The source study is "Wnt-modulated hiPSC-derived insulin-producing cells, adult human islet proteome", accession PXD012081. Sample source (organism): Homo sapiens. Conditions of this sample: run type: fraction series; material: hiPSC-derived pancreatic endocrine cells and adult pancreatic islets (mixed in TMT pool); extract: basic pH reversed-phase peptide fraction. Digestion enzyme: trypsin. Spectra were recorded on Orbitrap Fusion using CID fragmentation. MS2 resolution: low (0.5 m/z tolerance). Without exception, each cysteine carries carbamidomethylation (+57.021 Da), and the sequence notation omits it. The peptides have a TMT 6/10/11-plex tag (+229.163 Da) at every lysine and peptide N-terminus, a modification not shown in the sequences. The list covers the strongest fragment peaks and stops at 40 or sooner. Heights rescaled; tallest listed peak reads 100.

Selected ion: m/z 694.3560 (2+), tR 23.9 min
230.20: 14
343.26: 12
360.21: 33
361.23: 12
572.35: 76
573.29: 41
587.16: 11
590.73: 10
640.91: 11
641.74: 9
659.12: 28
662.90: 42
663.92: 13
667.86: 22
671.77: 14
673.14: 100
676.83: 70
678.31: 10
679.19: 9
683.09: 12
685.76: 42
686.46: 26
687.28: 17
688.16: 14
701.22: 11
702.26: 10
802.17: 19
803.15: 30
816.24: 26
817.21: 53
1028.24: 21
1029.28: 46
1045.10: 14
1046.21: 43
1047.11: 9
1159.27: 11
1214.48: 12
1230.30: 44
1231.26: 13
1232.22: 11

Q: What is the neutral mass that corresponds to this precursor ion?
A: The expression (m/z − 1.00728) × 2 evaluates to 1386.697 Da.

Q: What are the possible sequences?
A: IGGDETPEGQR
Estimated confidence: high

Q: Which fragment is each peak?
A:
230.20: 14 [n/a]
343.26: 12 [b1]
360.21: 33 [y3]
361.23: 12 [y3 13C]
572.35: 76 [b4]
573.29: 41 [n/a]
587.16: 11 [n/a]
590.73: 10 [n/a]
640.91: 11 [n/a]
641.74: 9 [n/a]
659.12: 28 [n/a]
662.90: 42 [n/a]
663.92: 13 [n/a]
667.86: 22 [n/a]
671.77: 14 [n/a]
673.14: 100 [n/a]
676.83: 70 [n/a]
678.31: 10 [n/a]
679.19: 9 [n/a]
683.09: 12 [b5-H2O]
685.76: 42 [n/a]
686.46: 26 [n/a]
687.28: 17 [n/a]
688.16: 14 [n/a]
701.22: 11 [b5]
702.26: 10 [n/a]
802.17: 19 [b6]
803.15: 30 [n/a]
816.24: 26 [y7]
817.21: 53 [n/a]
1028.24: 21 [b8 or y10-NH3]
1029.28: 46 [n/a]
1045.10: 14 [y10]
1046.21: 43 [n/a]
1047.11: 9 [n/a]
1159.27: 11 [n/a]
1214.48: 12 [n/a]
1230.30: 44 [n/a]
1231.26: 13 [n/a]
1232.22: 11 [n/a]

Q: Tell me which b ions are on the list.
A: b1, b4, b5 and b6.

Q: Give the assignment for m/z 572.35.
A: m/z 572.35 is labelled b4, which refers to the first 4 residues (IGGD), charge 1+.

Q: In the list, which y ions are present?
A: y3, y7 and y10.

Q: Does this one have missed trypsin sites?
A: Count: 0.